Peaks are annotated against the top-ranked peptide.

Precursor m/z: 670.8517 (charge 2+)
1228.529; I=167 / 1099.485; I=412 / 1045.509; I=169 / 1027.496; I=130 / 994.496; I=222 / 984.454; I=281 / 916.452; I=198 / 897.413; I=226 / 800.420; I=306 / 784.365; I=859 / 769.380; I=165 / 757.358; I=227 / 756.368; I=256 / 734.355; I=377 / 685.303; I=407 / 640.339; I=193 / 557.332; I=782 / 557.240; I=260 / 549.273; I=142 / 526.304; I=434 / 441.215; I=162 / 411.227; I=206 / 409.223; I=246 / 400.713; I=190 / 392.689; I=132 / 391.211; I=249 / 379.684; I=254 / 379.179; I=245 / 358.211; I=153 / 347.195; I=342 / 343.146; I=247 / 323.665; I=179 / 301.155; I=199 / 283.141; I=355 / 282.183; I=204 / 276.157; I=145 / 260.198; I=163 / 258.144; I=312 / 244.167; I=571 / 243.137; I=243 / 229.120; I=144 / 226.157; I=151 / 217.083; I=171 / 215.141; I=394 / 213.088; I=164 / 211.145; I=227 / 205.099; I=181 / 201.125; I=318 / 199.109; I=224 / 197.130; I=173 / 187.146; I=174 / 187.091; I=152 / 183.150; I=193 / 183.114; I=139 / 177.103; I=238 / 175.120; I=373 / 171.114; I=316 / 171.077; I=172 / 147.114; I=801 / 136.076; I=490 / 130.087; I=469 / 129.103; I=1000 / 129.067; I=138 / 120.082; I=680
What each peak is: 129.10 is y(1)-H2O | 784.37 is b(7) | 147.11 is y(1) | 557.33 is y(5) | 130.09 is y(1)-NH3 | 685.30 is b(6) | 347.20 is y(3) | 258.14 is y(2)-H2O | 557.24 is b(5) | 994.50 is b(9) | 411.23 is internal-PLAE | 282.18 is internal-PLA | 197.13 is b(2)-CH4SO | 276.16 is y(2)
Candidate: M[+15.9949]LQAD[-18.0106]QVPLAEK - 85%
Mods: oxidation on M1 and dehydration on D5
Chemical formula: C58H97N15O19S
Calculated mass: 1339.6806 Da
Error: +6.2 ppm
Matched intensity: 33%
Neutral mass: 1339.689 Da
Residues the ladder does not order: M1-D5, P8-L9

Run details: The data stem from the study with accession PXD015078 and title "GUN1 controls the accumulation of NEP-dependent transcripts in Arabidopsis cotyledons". This sample is of Arabidopsis thaliana origin. Proteins were proteolysed with trypsin. These spectra were measured on Q Exactive.